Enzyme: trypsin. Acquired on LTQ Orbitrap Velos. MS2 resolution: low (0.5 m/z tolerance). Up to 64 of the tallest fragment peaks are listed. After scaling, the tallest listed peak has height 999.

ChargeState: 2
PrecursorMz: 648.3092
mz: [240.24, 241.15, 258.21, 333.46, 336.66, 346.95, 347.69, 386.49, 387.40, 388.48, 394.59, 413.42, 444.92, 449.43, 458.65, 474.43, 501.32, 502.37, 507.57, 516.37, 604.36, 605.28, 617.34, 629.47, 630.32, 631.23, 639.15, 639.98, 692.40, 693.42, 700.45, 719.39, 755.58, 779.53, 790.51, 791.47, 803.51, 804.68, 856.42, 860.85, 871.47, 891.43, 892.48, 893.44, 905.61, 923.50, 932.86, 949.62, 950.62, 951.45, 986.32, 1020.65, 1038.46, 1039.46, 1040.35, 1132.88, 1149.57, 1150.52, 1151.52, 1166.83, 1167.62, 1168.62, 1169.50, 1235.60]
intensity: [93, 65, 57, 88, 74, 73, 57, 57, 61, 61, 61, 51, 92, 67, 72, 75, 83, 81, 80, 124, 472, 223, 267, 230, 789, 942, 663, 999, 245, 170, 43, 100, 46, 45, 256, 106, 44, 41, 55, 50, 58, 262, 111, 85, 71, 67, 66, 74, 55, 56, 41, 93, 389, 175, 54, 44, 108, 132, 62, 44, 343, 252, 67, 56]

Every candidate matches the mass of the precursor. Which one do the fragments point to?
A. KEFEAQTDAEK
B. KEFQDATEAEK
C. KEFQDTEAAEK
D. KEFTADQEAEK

(D)
Matched fragment ions of the b and y series: 9 for A, 9 for B, 8 for C and 12 for D.

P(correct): 0.99
Identified fragments:
- y5, 604.36
- y6, 719.39
- y7, 790.51
- y8, 891.43
- y9, 1038.46
- y10, 1167.62
- b6, 692.40
- b8, 949.62
- b9, 1020.65
- b10, 1149.57
- y10-NH3, 1150.52
- b2-H2O, 240.24
- b7-NH3, 803.51
- precursor-H2O++, 639.15
- y5 isotope, 605.28
- y7 isotope, 791.47
- y8 isotope, 892.48
- b8 isotope, 950.62
- y9 isotope, 1039.46
- y10-NH3 isotope, 1151.52
- y10 isotope, 1168.62